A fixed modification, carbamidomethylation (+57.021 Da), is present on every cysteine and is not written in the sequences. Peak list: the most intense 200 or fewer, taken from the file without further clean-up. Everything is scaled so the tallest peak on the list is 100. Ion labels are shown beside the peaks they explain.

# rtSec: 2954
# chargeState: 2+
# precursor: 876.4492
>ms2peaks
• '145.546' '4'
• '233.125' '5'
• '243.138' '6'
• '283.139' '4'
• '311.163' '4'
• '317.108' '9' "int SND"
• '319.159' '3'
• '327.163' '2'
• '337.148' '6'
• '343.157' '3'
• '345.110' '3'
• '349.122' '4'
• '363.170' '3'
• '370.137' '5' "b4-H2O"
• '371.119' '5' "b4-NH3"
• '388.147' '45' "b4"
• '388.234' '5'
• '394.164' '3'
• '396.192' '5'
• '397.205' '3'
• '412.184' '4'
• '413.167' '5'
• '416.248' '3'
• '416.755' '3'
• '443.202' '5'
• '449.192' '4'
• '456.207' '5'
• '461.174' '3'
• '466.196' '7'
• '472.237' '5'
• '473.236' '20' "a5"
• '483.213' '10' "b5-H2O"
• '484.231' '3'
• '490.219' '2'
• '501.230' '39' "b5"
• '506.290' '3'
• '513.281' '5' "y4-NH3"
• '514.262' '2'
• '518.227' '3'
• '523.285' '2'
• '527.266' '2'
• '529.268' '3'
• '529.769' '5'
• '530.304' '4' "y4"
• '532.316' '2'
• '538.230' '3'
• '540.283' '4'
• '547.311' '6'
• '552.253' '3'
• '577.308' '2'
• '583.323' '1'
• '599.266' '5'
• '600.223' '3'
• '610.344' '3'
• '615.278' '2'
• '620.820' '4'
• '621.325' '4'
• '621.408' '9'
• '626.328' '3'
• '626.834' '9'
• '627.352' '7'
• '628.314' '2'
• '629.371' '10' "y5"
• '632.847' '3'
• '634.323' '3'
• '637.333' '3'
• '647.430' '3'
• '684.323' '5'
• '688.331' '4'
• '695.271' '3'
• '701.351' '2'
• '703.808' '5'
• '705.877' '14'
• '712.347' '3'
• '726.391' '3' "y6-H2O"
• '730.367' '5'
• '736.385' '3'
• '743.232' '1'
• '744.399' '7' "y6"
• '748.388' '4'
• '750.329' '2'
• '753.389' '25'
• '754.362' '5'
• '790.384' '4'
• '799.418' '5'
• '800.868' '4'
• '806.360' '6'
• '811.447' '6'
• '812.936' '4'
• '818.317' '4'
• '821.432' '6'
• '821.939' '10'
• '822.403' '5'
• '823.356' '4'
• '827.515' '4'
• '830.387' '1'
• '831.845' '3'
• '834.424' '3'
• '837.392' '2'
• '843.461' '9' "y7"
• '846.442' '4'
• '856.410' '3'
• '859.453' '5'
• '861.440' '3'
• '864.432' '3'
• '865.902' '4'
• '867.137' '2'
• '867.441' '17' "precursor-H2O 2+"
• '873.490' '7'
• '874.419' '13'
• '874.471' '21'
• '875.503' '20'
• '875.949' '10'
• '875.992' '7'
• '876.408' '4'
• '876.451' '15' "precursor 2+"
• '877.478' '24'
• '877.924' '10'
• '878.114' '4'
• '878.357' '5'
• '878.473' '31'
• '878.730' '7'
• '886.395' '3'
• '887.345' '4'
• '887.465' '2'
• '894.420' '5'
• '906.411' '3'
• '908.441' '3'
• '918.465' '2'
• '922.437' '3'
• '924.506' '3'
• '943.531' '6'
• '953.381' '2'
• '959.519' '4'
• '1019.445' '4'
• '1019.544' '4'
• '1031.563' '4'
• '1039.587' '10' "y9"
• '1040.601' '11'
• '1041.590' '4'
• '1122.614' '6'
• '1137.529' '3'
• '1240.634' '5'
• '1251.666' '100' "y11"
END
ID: ASNDIPDPVVDVQINR
ID confidence: probable
Alternatives: none
Formula: C74H122N22O27; Precursor mass error: -0.6 ppm; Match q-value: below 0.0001; Precursor neutral mass: 1750.884 Da; Order not shown by the fragments: A1-D4, P6-D7, P8-V9, Q13-R16

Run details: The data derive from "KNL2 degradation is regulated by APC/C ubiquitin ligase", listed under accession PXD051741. The sample material stems from Arabidopsis thaliana. Recorded for this sample: extract: IgG bead affinity purification, in-gel tryptic digest. The protease used was trypsin. The spectra were recorded on maXis.